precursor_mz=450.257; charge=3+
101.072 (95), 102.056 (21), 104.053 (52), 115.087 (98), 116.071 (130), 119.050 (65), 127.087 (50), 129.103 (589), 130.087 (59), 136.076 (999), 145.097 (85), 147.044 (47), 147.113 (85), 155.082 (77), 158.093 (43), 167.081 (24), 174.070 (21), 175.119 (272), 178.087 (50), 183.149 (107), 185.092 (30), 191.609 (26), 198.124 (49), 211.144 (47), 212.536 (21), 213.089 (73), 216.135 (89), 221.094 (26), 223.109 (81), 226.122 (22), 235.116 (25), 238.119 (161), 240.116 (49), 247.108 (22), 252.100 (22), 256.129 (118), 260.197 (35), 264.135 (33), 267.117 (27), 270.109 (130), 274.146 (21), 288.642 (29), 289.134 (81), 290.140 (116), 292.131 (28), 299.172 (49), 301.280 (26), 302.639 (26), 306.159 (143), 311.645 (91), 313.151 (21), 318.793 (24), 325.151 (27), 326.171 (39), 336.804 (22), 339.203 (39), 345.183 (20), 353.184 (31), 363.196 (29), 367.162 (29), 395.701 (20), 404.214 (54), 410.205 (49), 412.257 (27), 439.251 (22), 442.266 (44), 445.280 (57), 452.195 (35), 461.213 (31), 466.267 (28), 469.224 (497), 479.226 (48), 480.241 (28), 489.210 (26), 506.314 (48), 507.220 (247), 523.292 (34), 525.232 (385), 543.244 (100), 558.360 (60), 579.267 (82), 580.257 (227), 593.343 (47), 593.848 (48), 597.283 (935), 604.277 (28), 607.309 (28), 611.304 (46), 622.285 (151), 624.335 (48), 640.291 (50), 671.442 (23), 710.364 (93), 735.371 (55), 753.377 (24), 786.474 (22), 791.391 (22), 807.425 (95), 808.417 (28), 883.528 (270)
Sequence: YSSKPDILNAIK, probability 99%
Modifications: none | Formula: C61H101N15O19 | Calculated mass: 1347.7398 Da | Intensity explained: 29% | Bond coverage: 9 of 11 | Neutral mass: 1347.749 Da
Annotated peaks: 147.11 [y1] | 260.20 [y2] | 445.28 [y4] | 558.36 [y5] | 671.44 [y6] | 786.47 [y7] | 883.53 [y8] | 442.27 [y8++] | 506.31 [y9++] | 593.34 [y11++] | 791.39 [b7] | 129.10 [y1-H2O] | 130.09 [y1-NH3] | 223.11 [a2] | 299.17 [internal LNA] | 326.17 [internal PDI] | 412.26 [internal ILNA] | 624.34 [internal PDILNA] | 136.08 [imm Y] | 593.85 [y11++ isotope]

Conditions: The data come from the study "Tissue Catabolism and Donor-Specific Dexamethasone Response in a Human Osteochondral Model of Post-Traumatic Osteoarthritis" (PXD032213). Material from Homo sapiens was analysed. Enzyme used for proteolysis: trypsin. The instrument was Q Exactive HF-X, and the fragmentation method was HCD.